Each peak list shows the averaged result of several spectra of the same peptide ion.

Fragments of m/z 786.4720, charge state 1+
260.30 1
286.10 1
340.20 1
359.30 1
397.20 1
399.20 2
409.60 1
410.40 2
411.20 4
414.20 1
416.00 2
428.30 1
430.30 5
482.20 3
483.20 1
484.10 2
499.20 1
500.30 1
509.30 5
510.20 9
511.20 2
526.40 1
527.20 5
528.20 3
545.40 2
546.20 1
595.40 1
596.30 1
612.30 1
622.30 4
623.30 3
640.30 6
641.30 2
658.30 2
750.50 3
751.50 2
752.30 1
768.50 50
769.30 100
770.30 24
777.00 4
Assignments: 430.30 y4 | 509.30 b5-H2O | 510.20 b5-NH3 | 622.30 b6-H2O | 768.50 precursor-H2O | 769.30 precursor-NH3 | 511.20 b5-NH3 M+1
Assignment: QIDAVLK
Probability correct: 99%
Theoretical neutral mass: 785.4647 Da
Share of listed intensity explained: 66%
Bonds covered: 1 of 6

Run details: The sample was obtained from Escherichia coli. The experiment used CID for fragmentation. Fragment tolerance: 0.5 m/z.